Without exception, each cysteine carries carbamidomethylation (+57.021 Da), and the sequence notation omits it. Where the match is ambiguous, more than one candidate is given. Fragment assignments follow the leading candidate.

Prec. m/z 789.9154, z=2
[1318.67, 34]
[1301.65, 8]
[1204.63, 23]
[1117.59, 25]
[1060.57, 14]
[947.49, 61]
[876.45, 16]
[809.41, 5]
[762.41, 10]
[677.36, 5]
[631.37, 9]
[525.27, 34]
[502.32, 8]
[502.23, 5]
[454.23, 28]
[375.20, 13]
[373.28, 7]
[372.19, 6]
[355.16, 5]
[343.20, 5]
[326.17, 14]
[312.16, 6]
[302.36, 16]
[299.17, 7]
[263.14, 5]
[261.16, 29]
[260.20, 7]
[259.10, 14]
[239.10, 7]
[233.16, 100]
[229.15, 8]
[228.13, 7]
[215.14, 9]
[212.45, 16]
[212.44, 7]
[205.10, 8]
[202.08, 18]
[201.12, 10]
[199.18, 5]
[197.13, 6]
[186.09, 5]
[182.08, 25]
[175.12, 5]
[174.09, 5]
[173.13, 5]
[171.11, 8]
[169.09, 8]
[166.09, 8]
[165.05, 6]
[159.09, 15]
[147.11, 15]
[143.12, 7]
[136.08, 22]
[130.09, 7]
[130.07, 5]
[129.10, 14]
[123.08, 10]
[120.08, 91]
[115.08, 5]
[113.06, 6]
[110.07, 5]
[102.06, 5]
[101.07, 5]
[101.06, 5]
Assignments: y1 +K = 147.11, y2 +L = 260.20, y3 +L = 373.28, y4 +E = 502.32, y5 +E = 631.37, y6 +M = 762.41, y7 +N = 876.45, y8 +A = 947.49, y9 +I = 1060.57, y10 +G = 1117.59, y11 +S = 1204.63, y12 +N = 1318.67, b2 +FI = 261.16, b3 +N = 375.20, y1-H2O = 129.10, y1-NH3 = 130.09, y12-NH3 = 1301.65, b5-NH3 = 502.23, a2 = 233.16, GI-CO internal = 143.12, GI internal = 171.11, NS-CO internal = 174.09, AN internal = 186.09, NS internal = 202.08, IN internal = 228.13, NSG internal = 259.10, IAN internal = 299.17, INSG internal = 372.19, imm E = 102.06, imm F = 120.08
Putative peptide: FINSGIANMEELLK - 0.99
Modifications: none
Share of listed intensity explained: 63%
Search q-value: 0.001
Precursor neutral mass: 1577.816 Da

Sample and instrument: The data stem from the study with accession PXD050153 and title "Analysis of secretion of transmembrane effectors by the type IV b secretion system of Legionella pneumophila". Sample: Legionella pneumophila. The protease used was trypsin. Mass spectrometer Q Exactive, fragmentation HCD.